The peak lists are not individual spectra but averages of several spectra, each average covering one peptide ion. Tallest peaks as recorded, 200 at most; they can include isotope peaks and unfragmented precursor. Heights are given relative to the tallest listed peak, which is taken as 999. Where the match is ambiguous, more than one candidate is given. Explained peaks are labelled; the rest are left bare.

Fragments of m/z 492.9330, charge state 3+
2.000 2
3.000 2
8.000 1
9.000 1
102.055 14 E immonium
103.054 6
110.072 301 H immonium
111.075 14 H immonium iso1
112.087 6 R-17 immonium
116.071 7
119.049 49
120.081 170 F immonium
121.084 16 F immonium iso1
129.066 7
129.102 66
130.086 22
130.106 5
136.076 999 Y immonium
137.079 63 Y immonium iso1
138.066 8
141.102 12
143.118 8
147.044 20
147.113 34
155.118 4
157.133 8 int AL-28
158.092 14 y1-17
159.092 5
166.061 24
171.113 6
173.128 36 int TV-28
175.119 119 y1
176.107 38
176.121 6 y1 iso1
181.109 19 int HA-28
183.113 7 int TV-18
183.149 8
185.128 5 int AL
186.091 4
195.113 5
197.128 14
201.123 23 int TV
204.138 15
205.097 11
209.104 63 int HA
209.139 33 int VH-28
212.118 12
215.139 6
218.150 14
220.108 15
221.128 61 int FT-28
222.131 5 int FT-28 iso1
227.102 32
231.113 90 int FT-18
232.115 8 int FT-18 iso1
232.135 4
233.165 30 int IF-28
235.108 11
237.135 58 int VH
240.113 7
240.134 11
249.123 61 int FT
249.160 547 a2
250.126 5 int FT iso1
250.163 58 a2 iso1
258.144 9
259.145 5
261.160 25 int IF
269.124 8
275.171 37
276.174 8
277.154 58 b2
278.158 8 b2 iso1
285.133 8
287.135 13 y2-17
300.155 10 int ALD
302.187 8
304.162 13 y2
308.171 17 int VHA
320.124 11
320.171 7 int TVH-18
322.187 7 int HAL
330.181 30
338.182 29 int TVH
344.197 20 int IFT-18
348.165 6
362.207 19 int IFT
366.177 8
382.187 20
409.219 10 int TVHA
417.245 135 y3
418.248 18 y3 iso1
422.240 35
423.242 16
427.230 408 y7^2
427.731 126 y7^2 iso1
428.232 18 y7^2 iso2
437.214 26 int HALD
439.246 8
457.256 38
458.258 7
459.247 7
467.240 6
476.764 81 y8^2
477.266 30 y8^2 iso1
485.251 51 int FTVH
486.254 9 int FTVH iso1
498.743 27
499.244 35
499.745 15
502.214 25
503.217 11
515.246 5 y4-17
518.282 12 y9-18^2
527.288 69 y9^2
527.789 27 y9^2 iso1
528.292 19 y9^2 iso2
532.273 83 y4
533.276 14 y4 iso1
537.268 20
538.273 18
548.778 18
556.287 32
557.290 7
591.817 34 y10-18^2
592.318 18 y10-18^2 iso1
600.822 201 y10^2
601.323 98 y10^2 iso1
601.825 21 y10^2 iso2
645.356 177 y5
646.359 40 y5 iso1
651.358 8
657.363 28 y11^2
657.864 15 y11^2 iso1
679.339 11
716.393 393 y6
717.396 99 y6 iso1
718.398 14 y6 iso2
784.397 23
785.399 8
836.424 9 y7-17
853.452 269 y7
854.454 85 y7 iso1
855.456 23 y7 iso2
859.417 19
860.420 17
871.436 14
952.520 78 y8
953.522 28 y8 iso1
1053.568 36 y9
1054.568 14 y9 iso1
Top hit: YIFTVHALDIER
Match confidence: 0.99
Alternative assignments: -
Modifications: none | Chemical formula: C69H105N17O19 | Calculated mass: 1475.7773 Da | Matched intensity: 84% | Cleavages seen: 11 of 11 | From protein: UPF0098 protein YbhB (ybhB, P12994) | Location: 116-127 | Order not fixed by the main ion series: none

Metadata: Derived from Escherichia coli. Fragmentation type: HCD.